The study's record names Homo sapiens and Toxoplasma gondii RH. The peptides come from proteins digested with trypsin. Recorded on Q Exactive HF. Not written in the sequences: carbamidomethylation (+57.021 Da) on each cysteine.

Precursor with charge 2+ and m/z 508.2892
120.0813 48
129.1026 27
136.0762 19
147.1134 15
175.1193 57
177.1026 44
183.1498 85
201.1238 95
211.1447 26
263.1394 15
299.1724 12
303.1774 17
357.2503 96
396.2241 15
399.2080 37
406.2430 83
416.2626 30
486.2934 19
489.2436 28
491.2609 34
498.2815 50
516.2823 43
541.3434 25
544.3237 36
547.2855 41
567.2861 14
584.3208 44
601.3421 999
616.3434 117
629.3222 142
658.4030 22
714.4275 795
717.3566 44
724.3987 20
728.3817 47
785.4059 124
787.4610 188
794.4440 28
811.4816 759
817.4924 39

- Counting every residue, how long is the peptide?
  It contains 9 residues.

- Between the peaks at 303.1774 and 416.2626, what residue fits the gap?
  A residue mass of 113.0841, that of leucine or isoleucine (L/I), matches the observed gap of 113.0852.

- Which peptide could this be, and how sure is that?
  GFPLGQIQR (prob. 0.99)

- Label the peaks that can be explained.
  immonium F	120.0813
y1	175.1193
a2	177.1026
PL-CO internal	183.1498
PL internal	211.1447
LGQ internal	299.1724
y2	303.1774
PLGQ internal	396.2241
y7(2+)	406.2430
y3	416.2626
y4	544.3237
y5-NH3	584.3208
y5	601.3421
y6	714.4275
y7	811.4816

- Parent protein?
  glutamate dehydrogenase (NADP(+)) (TGVEG_293180, A0A125YZM5, Toxoplasma gondii), residues 400 to 408 (not unique: other genes encoding it, 1).

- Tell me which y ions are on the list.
  y1, y2, y3, y4, y5, y6 and y7.

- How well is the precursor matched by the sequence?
  The calculated m/z comes out at 508.2878, for an error of +2.7 ppm.